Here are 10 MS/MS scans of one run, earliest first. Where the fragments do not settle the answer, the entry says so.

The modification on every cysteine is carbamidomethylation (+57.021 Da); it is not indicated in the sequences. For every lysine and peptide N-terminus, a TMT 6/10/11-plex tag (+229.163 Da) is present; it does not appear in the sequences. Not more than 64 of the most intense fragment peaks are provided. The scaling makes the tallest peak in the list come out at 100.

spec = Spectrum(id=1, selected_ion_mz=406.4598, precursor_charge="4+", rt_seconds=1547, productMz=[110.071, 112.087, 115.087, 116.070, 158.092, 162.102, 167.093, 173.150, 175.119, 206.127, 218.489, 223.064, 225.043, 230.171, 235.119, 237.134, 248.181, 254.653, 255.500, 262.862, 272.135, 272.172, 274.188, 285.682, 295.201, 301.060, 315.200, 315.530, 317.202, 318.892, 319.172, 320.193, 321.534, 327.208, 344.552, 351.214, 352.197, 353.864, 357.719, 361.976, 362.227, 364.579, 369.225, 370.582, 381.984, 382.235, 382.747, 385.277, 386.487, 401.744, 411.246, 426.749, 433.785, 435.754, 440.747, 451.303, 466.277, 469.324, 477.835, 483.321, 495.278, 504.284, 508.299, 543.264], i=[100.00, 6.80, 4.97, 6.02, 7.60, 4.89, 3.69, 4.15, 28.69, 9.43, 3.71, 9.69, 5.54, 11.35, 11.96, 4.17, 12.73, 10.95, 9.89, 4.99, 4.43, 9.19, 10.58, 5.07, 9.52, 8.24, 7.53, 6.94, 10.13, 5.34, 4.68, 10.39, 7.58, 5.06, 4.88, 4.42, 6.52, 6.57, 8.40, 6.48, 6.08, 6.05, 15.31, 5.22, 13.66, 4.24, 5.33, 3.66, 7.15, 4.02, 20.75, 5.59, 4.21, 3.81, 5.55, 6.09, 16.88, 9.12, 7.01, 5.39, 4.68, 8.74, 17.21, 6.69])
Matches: {"SPRS(ph)PSGHPHVR": "highly likely, 90%", "SPRSPS(ph)GHPHVR": "less likely, 5%"}
Too few site-determining ions to place the modification firmly.
Modifications: phosphorylation on S4
Formula: C63[13C]4H109N23[15N]O21P
Taxon: Homo sapiens
Observed mass: 1621.810 Da
Ion assignments for the first candidate:
m/z 110.071: immonium H
m/z 112.087: immonium R-NH3
m/z 158.092: y(1)-NH3
m/z 175.119: y(1)
m/z 206.127: y(3)^2+
m/z 230.171: intact tag
m/z 254.653: y(4)^2+
m/z 274.188: y(2)
m/z 285.682: b(3)^2+
m/z 317.202: b(1)
m/z 320.193: b(4)-H3PO4^2+
m/z 411.246: y(3)
m/z 440.747: b(7)-H3PO4^2+
m/z 508.299: y(4)

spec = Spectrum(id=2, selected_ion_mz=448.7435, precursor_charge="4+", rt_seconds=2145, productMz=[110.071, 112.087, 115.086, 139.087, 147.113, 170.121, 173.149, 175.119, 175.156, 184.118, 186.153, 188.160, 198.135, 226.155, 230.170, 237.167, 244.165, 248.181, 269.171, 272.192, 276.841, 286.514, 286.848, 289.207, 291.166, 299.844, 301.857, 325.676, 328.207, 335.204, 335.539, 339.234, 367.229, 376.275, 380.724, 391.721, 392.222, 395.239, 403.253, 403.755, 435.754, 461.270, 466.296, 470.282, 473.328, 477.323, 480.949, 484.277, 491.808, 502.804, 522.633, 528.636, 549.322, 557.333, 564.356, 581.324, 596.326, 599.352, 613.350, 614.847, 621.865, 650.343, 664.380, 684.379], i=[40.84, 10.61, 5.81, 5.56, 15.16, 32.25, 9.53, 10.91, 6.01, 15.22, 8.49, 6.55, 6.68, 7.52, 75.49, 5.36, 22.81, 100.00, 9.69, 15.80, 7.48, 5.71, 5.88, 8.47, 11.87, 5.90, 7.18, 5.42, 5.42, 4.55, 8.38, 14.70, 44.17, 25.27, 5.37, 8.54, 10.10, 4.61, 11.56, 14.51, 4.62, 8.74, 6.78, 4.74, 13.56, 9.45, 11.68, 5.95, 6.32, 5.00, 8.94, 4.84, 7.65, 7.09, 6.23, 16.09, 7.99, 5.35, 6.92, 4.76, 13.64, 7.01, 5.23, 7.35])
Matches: {"HVDS(ph)LSQRSPK": "more likely than not, 80%", "HVDSLSQRS(ph)PK": "less likely, 10%", "HVDSLS(ph)QRSPK": "less likely, 5%"}
Too few site-determining ions to place the modification firmly.
Taxon: Homo sapiens
Observed mass: 1790.945 Da
Ion assignments for the first candidate:
m/z 110.071: immonium H
m/z 112.087: immonium R-NH3
m/z 184.118: b(1)^2+
m/z 230.170: intact tag
m/z 237.167: y(2)^2+
m/z 291.166: b(3)^2+
m/z 325.676: b(4)-H3PO4^2+
m/z 339.234: a(1)
m/z 367.229: b(1)
m/z 376.275: y(1)
m/z 466.296: b(2)
m/z 473.328: y(2)
m/z 557.333: y(8)-H3PO4^2+
m/z 581.324: b(3)
m/z 614.847: y(9)-H3PO4^2+
m/z 650.343: b(4)-H3PO4
m/z 664.380: y(10)-H3PO4^2+

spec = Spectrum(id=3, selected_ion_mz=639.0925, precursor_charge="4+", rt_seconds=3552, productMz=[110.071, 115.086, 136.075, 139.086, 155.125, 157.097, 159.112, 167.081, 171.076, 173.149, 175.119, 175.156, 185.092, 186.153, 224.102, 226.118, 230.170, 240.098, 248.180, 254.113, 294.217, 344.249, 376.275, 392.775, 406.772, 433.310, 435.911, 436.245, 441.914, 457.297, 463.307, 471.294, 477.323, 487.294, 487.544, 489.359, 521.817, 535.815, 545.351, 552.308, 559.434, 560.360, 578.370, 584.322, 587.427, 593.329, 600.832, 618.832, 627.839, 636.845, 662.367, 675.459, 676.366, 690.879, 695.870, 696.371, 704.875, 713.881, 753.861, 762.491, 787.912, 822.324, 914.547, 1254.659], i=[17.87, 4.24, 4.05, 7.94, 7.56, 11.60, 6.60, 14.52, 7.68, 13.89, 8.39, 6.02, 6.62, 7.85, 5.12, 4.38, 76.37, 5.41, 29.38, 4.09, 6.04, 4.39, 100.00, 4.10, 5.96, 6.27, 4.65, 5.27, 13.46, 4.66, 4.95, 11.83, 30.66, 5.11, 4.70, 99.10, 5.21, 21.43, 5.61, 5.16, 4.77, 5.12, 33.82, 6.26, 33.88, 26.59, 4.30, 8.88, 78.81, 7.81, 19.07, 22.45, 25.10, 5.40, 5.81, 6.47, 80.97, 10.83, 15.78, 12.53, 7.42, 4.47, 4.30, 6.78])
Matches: {"KPQEEDS(ph)PGPSTSSVLK": "almost certain, 99%"}
Modifications: phosphorylation on S7
Formula: C99[13C]12H185N23[15N]3O39P
Taxon: Homo sapiens
Observed mass: 2552.341 Da
Ion assignments:
m/z 157.097: internal-PS-CO
m/z 167.081: internal-PS-H2O
m/z 185.092: internal-PS
m/z 226.118: internal-PQ
m/z 230.170: intact tag
m/z 294.217: b(1)^2+
m/z 376.275: y(1)
m/z 406.772: b(3)^2+
m/z 471.294: b(4)^2+
m/z 489.359: y(2)
m/z 535.815: b(5)^2+
m/z 559.434: a(1)
m/z 584.322: b(6)-H2O^2+
m/z 587.427: b(1)
m/z 593.329: b(6)^2+
m/z 627.839: b(7)-H3PO4^2+
m/z 675.459: y(4)
m/z 676.366: b(8)-H3PO4^2+
m/z 704.875: b(9)-H3PO4^2+
m/z 753.861: b(9)^2+
m/z 762.491: y(5)
m/z 1254.659: b(7)-H3PO4

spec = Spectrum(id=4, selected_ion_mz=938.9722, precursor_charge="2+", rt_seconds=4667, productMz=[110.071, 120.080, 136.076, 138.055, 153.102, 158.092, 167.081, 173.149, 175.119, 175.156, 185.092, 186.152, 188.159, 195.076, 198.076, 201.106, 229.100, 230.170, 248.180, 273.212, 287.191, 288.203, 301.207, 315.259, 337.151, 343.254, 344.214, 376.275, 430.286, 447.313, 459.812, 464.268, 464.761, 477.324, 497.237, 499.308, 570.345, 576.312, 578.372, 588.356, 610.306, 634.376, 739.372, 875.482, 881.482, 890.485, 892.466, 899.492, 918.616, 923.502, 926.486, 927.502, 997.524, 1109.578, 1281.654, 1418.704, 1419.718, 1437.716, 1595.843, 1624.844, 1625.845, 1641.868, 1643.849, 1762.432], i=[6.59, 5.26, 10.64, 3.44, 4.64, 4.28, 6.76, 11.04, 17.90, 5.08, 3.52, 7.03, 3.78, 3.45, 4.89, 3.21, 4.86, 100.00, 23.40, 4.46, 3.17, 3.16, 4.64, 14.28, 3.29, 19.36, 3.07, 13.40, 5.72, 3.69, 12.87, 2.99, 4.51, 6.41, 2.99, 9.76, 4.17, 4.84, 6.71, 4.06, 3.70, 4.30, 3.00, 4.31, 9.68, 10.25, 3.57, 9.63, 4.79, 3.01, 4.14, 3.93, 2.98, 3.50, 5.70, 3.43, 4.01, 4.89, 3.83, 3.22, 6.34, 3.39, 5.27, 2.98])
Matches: {"LSSAT(ph)ANALYSSNLR": "more likely than not, 80%", "LSS(ph)ATANALYSSNLR": "less likely, 20%"}
Too few site-determining ions to place the modification firmly.
Taxon: Homo sapiens
Observed mass: 1875.930 Da
Ion assignments for the first candidate:
m/z 136.076: immonium Y
m/z 158.092: y(1)-NH3
m/z 175.119: y(1)
m/z 230.170: intact tag
m/z 288.203: y(2)
m/z 315.259: a(1)
m/z 343.254: b(1)
m/z 430.286: b(2)
m/z 499.308: b(3)-H2O
m/z 570.345: b(4)-H2O
m/z 576.312: y(5)
m/z 588.356: b(4)
m/z 739.372: y(6)
m/z 923.502: y(8)
m/z 927.502: b(8)-H3PO4

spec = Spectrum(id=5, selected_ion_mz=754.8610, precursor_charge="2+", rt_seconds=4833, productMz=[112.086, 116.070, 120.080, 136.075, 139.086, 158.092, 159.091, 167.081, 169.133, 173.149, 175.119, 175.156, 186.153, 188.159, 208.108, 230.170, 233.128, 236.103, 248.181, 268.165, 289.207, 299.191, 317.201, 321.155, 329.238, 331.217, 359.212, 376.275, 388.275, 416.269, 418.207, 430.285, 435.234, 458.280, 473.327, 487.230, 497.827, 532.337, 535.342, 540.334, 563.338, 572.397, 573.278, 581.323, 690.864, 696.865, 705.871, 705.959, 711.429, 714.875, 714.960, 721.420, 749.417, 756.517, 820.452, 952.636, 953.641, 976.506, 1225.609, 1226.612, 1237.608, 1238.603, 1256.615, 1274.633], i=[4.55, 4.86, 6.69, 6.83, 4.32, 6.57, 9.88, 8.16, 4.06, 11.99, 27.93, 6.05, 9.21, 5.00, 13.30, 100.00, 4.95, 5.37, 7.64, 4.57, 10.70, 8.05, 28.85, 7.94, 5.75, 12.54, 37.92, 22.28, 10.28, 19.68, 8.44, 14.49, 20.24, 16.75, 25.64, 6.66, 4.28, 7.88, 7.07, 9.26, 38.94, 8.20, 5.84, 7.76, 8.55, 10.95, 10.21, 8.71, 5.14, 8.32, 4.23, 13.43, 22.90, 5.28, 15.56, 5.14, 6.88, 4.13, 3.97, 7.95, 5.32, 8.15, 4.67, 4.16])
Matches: {"SVFWASS(ph)PYR": "highly likely, 90%", "SVFWAS(ph)SPYR": "less likely, 10%"}
Too few site-determining ions to place the modification firmly.
Modifications: phosphorylation on S7
Formula: C65[13C]4H99N15[15N]O20P
Taxon: Homo sapiens
Observed mass: 1507.707 Da
Ion assignments for the first candidate:
m/z 112.086: immonium R-NH3
m/z 120.080: immonium F
m/z 136.075: immonium Y
m/z 158.092: y(1)-NH3
m/z 159.091: immonium W
m/z 175.119: y(1)
m/z 230.170: intact tag
m/z 289.207: a(1)
m/z 317.201: b(1)
m/z 321.155: y(2)-NH3
m/z 388.275: a(2)
m/z 416.269: b(2)
m/z 418.207: y(3)-NH3
m/z 435.234: y(3)
m/z 535.342: a(3)
m/z 563.338: b(3)
m/z 705.871: p-H3PO4^2+
m/z 721.420: a(4)
m/z 749.417: b(4)
m/z 820.452: b(5)
m/z 976.506: b(7)-H3PO4

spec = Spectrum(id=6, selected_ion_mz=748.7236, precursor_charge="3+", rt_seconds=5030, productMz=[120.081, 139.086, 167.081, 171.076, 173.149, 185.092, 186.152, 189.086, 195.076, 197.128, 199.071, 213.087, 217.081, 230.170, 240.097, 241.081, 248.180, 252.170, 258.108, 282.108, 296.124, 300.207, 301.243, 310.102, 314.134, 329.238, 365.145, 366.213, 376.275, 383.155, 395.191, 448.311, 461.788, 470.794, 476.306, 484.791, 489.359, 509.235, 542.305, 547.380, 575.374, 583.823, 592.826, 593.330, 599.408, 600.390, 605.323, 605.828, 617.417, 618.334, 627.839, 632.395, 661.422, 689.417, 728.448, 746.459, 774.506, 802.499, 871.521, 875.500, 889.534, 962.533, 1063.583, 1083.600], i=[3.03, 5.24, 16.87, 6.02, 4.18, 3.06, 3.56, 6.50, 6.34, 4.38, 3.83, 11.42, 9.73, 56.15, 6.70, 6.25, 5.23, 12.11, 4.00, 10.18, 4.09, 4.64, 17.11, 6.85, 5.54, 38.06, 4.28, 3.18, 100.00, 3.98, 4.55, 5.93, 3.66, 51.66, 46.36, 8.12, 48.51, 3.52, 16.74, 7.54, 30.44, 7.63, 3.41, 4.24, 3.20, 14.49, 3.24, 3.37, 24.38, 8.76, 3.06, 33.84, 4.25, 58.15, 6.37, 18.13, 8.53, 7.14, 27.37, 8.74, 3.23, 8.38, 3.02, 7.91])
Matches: {"VFVGGLS(ph)PDTSEEQIK": "almost certain, 99%"}
Modifications: phosphorylation on S7
Formula: C91[13C]8H161N20[15N]2O34P
Taxon: Homo sapiens
Observed mass: 2243.149 Da
Ion assignments:
m/z 120.081: immonium F
m/z 171.076: internal-TS-H2O
m/z 185.092: internal-PD-CO
m/z 189.086: internal-TS
m/z 199.071: internal-DT-H2O
m/z 213.087: internal-PD
m/z 217.081: internal-DT
m/z 230.170: intact tag
m/z 240.097: internal-EQ-H2O
m/z 258.108: internal-EQ
m/z 296.124: internal-PDT-H2O
m/z 301.243: a(1)
m/z 314.134: internal-PDT
m/z 329.238: b(1)
m/z 376.275: y(1)
m/z 448.311: a(2)
m/z 476.306: b(2)
m/z 489.359: y(2)
m/z 547.380: a(3)
m/z 575.374: b(3)
m/z 599.408: y(3)-H2O
m/z 600.390: y(3)-NH3
m/z 617.417: y(3)
m/z 632.395: b(4)
m/z 661.422: a(5)
m/z 689.417: b(5)
m/z 728.448: y(4)-H2O
m/z 746.459: y(4)
m/z 774.506: a(6)
m/z 802.499: b(6)
m/z 871.521: b(7)-H3PO4
m/z 875.500: y(5)
m/z 962.533: y(6)
m/z 1063.583: y(7)
m/z 1083.600: b(9)-H3PO4

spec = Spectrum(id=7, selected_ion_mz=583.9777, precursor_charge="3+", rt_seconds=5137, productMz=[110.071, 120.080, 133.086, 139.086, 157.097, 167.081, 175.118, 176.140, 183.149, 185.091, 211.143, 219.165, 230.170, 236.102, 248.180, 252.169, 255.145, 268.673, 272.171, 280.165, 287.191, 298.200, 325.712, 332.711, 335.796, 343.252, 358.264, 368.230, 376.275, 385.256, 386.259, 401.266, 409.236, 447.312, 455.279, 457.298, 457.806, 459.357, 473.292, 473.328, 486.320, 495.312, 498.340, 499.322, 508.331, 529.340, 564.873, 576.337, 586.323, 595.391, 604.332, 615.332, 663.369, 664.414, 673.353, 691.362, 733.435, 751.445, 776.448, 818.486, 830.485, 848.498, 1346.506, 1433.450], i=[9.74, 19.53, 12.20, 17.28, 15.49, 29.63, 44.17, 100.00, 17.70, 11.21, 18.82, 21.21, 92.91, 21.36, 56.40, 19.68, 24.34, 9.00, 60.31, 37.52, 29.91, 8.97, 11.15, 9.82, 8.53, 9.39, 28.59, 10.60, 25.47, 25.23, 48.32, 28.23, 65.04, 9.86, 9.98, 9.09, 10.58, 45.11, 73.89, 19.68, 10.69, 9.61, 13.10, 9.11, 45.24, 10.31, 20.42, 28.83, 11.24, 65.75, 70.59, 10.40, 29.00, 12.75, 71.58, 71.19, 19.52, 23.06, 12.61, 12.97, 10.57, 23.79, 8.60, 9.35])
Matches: {"GVSMSLPSS(ph)PLLPR": "highly likely, 95%"}
Modifications: phosphorylation on S9
Formula: C71[13C]4H130N18[15N]O24PS
Taxon: Homo sapiens
Observed mass: 1748.911 Da
Ion assignments:
m/z 157.097: internal-PS-CO
m/z 167.081: internal-PS-H2O
m/z 175.118: y(1)
m/z 183.149: internal-LP-CO
m/z 185.091: internal-PS
m/z 211.143: internal-LP
m/z 230.170: intact tag
m/z 255.145: y(2)-NH3
m/z 272.171: y(2)
m/z 287.191: b(1)
m/z 298.200: y(5)^2+
m/z 332.711: y(6)-H3PO4^2+
m/z 358.264: a(2)
m/z 368.230: y(3)-NH3
m/z 385.256: y(3)
m/z 386.259: b(2)
m/z 455.279: b(3)-H2O
m/z 473.292: b(3)
m/z 498.340: y(4)
m/z 576.337: a(4)
m/z 586.323: b(4)-H2O
m/z 595.391: y(5)
m/z 604.332: b(4)
m/z 663.369: a(5)
m/z 664.414: y(6)-H3PO4
m/z 673.353: b(5)-H2O
m/z 691.362: b(5)
m/z 751.445: y(7)-H3PO4
m/z 848.498: y(8)-H3PO4

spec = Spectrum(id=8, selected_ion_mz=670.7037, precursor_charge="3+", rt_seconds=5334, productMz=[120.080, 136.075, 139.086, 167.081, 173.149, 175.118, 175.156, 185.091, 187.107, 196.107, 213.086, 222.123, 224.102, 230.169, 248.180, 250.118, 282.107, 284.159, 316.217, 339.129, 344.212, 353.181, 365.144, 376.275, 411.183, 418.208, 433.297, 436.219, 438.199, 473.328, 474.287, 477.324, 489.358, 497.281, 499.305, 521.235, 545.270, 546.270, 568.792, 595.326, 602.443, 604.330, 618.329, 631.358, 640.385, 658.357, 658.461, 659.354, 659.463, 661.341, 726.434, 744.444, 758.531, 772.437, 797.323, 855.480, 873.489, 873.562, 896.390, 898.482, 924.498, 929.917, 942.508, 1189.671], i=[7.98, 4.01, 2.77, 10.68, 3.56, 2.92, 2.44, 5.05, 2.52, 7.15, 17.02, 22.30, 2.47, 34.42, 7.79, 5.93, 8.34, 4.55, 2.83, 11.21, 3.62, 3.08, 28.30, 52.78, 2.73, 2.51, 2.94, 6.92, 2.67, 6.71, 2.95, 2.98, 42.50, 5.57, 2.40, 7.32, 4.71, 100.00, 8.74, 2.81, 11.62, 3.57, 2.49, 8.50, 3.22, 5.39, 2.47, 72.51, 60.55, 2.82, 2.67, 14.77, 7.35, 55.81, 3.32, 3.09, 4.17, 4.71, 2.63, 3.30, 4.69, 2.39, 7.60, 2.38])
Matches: {"NSDLLTS(ph)PDVGLLK": "almost certain, 98%"}
Modifications: phosphorylation on S7
Formula: C80[13C]8H151N18[15N]2O30P
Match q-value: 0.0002
Taxon: Homo sapiens
Observed mass: 2009.089 Da
Ion assignments:
m/z 185.091: internal-PD-CO
m/z 213.086: internal-PD
m/z 230.169: intact tag
m/z 316.217: a(1)
m/z 344.212: b(1)
m/z 376.275: y(1)
m/z 489.358: y(2)
m/z 546.270: b(3)
m/z 602.443: y(3)
m/z 631.358: a(4)
m/z 659.354: b(4)
m/z 659.463: y(4)
m/z 744.444: a(5)
m/z 758.531: y(5)
m/z 772.437: b(5)
m/z 855.480: b(6)-H2O
m/z 873.489: b(6)
m/z 873.562: y(6)
m/z 942.508: b(7)-H3PO4

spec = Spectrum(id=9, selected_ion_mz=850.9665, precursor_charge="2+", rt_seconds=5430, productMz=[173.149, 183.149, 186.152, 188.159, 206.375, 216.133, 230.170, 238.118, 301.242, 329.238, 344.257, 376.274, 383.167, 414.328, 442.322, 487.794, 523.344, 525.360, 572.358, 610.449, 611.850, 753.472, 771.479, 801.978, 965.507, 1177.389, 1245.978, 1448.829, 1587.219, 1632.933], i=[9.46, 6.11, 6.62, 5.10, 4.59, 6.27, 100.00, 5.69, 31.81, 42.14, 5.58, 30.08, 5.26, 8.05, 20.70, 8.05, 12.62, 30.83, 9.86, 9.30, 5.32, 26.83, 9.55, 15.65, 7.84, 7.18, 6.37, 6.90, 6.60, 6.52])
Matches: {"VLT(ph)IDPTEFK": "almost certain, 98%"}
Modifications: phosphorylation on T3
Formula: C70[13C]8H128N13[15N]2O24P
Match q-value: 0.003
Taxon: Homo sapiens
Observed mass: 1699.918 Da
Ion assignments:
m/z 230.170: intact tag
m/z 301.242: a(1)
m/z 329.238: b(1)
m/z 376.274: y(1)
m/z 414.328: a(2)
m/z 442.322: b(2)
m/z 523.344: y(2)
m/z 525.360: b(3)-H3PO4
m/z 753.472: b(5)-H3PO4
m/z 801.978: p-H3PO4^2+
m/z 965.507: y(6)

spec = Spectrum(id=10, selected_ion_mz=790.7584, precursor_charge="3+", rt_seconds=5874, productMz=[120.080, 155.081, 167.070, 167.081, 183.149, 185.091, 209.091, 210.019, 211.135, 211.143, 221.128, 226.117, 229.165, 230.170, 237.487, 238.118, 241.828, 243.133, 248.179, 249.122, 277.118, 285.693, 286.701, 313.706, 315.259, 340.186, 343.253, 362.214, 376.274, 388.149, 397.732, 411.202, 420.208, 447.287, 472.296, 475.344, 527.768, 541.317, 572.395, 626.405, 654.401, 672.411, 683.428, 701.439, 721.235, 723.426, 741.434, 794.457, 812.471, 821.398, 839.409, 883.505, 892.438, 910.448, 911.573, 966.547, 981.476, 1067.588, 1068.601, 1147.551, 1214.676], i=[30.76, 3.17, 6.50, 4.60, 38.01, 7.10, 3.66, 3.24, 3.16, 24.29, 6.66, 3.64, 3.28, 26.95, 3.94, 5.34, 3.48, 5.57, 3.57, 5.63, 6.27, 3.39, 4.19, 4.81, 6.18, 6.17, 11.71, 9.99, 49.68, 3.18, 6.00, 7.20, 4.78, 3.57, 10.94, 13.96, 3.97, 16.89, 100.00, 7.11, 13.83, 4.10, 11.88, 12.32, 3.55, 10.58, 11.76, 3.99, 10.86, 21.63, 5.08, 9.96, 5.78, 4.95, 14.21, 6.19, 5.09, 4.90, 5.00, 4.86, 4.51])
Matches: {"LES(ph)LSAATTFEPLEPVK": "almost certain, 98%"}
Modifications: phosphorylation on S3
Formula: C99[13C]8H175N20[15N]2O35P
Taxon: Homo sapiens
Observed mass: 2369.253 Da
Ion assignments:
m/z 120.080: immonium F
m/z 183.149: internal-PL-CO
m/z 211.143: internal-PL
m/z 221.128: internal-TF-CO
m/z 230.170: intact tag
m/z 243.133: internal-LE
m/z 249.122: internal-TF
m/z 277.118: internal-FE
m/z 286.701: y(3)^2+
m/z 315.259: a(1)
m/z 340.186: internal-EPL
m/z 343.253: b(1)
m/z 376.274: y(1)
m/z 447.287: y(6)-H2O^2+
m/z 472.296: b(2)
m/z 475.344: y(2)
m/z 541.317: b(3)-H3PO4
m/z 572.395: y(3)
m/z 654.401: b(4)-H3PO4
m/z 683.428: y(4)-H2O
m/z 701.439: y(4)
m/z 741.434: b(5)-H3PO4
m/z 812.471: b(6)-H3PO4
m/z 821.398: b(5)-H2O
m/z 839.409: b(5)
m/z 883.505: b(7)-H3PO4
m/z 892.438: b(6)-H2O
m/z 910.448: b(6)
m/z 911.573: y(6)
m/z 981.476: b(7)

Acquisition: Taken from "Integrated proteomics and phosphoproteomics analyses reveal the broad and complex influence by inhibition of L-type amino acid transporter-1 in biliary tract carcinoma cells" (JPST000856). The biological material was derived from Homo sapiens. Sample conditions: strain: HuCCT1; material: biliary tract cancer cells; extract: IMAC phosphopeptide enrichment. Protease: trypsin. Acquisition instrument: Q Exactive.